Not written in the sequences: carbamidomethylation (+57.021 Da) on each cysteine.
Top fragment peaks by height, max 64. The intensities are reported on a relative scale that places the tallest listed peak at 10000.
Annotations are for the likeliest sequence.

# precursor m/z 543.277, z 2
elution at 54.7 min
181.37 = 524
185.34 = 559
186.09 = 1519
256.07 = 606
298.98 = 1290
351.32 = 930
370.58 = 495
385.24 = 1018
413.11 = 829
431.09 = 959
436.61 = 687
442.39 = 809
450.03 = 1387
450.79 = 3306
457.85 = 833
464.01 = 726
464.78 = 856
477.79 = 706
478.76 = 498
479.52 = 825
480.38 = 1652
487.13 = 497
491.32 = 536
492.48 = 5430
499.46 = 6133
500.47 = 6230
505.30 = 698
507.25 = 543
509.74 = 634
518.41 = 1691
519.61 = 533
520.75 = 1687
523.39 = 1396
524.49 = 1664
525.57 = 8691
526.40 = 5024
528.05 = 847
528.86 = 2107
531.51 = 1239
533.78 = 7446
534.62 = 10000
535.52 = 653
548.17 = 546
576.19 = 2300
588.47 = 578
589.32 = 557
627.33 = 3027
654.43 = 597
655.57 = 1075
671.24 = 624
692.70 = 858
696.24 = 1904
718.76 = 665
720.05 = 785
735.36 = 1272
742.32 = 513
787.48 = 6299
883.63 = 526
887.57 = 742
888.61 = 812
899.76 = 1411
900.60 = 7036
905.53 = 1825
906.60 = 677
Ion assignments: y1 (181.37); y3 (351.32); y4 (480.38); y5 (627.33); y6 (787.48); y7 (900.60); y7^2 (450.79); b2 (186.09); b6 (735.36); b8 (905.53); y7-17 (883.63); b5-18 (588.47); b8-18 (887.57); precursor-18^2 (534.62); b8 isotope (906.60)
Best match: GQLCFEGLR(+6), high
Mods: a heavy SILAC label on R9 | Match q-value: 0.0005 | From protein: Plectin (Plec, Q9QXS1) | Protein positions: 3114-3122

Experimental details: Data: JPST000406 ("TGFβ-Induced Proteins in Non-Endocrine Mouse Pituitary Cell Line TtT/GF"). The material is from Mus musculus. Digestion protease: trypsin. The peptides were measured on LTQ Orbitrap. Low-resolution MS/MS; allow 0.5 m/z on fragment masses.